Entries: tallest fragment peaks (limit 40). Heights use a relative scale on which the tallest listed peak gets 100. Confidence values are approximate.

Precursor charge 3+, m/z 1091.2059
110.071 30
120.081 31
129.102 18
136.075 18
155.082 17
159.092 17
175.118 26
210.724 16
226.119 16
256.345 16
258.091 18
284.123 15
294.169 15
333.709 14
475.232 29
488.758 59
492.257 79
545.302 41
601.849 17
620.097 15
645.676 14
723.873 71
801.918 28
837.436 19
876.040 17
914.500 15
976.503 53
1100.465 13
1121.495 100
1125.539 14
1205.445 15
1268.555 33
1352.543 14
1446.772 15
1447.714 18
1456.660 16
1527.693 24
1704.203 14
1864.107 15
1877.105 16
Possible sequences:
1) HRHLLFGDLLEDVGAAASTFPC[+57.0215]GSVEPGYR (90%)
PTMs: carbamidomethylation on C22
Mass error: +2.4 ppm
Intensity explained: 73%
Bond coverage: 13 of 29
Measured neutral mass: 3270.596 Da
Peak labels: 1121.495 y10 | 492.257 y4 | 723.873 b12^2+ | 488.758 b8^2+ | 976.503 b8 | 545.302 b9^2+ | 1268.555 y11 | 120.081 F immonium | 110.071 H immonium | 475.232 y4-NH3 | 801.918 b14^2+ | 175.118 y1 | 1527.693 y14 | 837.436 b15^2+ | 258.091 int. PC[+57.0215] | 136.075 Y immonium | 155.082 int. PG | 601.849 b10^2+ | 1456.660 y13 | 284.123 int. EPG | 294.169 b2 | 1446.772 b12

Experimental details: Fragmentation mode: HCD. The peptides are synthetic standards.